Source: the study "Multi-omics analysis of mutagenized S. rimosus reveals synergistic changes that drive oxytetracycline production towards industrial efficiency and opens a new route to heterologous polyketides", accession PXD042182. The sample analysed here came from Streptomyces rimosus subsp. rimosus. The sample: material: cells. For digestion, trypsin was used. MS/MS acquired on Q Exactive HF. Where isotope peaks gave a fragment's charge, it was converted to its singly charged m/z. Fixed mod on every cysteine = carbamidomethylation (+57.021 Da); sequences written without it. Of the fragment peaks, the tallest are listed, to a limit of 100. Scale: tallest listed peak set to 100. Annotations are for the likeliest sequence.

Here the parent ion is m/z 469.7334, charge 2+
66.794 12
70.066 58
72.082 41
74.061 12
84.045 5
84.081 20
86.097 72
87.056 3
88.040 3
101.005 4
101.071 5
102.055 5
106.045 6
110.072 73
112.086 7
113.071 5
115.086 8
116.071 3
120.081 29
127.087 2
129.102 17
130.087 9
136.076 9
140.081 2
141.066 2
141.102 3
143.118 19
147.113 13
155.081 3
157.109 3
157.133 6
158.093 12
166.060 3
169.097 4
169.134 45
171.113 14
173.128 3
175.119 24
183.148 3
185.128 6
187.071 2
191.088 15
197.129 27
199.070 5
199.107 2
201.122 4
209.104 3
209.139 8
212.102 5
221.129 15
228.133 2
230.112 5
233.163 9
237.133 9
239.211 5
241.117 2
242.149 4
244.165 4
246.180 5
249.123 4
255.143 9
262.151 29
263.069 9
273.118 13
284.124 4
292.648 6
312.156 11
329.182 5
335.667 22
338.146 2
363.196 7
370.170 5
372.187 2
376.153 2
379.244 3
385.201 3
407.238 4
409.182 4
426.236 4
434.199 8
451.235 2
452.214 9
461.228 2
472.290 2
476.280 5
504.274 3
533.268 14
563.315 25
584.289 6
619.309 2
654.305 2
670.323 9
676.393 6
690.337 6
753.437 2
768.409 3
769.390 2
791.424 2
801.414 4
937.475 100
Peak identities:
- 74.061: imm T
- 86.097: imm L/I
- 88.040: imm D
- 112.086: imm R-NH3
- 157.109: y1-H2O
- 158.093: y1-NH3
- 175.119: y1
- 199.070: b2-CH4SO
- 263.069: b2
- 312.156: b3-CH4SO
- 363.196: y3
- 376.153: b3
- 476.280: y4
- 563.315: y5
- 676.393: y6
- 791.424: y7
ID: M[Oxidation]DLSLSTR [firm]
Mods: oxidation on M1; Matched intensity: 19%; Cleavages seen: 6 of 7; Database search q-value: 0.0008; Protein's organism: Streptomyces rimosus